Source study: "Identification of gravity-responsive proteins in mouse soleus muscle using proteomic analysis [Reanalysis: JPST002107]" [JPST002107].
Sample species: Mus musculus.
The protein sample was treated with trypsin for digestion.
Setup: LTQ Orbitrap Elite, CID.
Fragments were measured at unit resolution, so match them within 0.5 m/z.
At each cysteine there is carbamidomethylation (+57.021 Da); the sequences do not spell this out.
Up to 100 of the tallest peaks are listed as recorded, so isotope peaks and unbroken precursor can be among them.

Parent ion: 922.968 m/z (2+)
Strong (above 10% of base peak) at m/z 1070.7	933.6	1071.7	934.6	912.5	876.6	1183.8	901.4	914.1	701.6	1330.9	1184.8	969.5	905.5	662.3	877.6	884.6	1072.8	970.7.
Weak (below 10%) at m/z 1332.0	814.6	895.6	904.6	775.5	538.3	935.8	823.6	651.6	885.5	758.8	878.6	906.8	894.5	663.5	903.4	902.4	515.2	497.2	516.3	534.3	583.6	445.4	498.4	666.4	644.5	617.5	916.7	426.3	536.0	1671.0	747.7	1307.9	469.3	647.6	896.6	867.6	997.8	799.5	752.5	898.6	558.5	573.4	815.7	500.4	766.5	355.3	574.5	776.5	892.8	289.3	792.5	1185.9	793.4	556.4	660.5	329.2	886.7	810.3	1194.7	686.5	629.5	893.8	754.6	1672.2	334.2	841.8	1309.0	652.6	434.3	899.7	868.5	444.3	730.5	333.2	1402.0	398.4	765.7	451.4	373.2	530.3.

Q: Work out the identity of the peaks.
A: y3 +YLR (451.4), y4 +S (538.3), y5 +L (651.6), y7 +PQ (876.6), y8 +G (933.6), y9 +H (1070.7), y9++ (536.0), y10 +I (1183.8), y11 +F (1330.9), y12++ +A (701.6), b3 +AEQ (329.2), b4 +D (444.3), b5 +A (515.2), b6 +F (662.3), b7 +I (775.5), b8 +H (912.5), b9 +G (969.5), b11 +PQ (1194.7), b15 (1671.0), y3-NH3 (434.3), y8-NH3 (916.7), b4-H2O (426.3), b5-H2O (497.2), b6-H2O (644.5), b8-H2O (894.5), b8-NH3 (895.6), a8 (884.6), prec-H2O++ (914.1), y5 iso1 (652.6), b6 iso1 (663.5), b7 iso1 (776.5), y7 iso1 (877.6), b8-NH3 iso1 (896.6), y8 iso1 (934.6), y9 iso1 (1071.7), y10 iso1 (1184.8), y11 iso1 (1332.0), b15 iso1 (1672.2)

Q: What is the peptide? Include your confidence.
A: AEQDAFIHGPQLSYLR (almost certain)

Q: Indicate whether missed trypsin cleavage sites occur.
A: Missed sites: 0.

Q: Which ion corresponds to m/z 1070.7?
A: Identity of m/z 1070.7: y9 - the last 9 residues (HGPQLSYLR), charge 1+.

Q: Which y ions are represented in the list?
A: y3, y4, y5, y7, y8, y9, y10, y11 and y12.

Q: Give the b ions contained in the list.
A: b3, b4, b5, b6, b7, b8, b9, b11 and b15.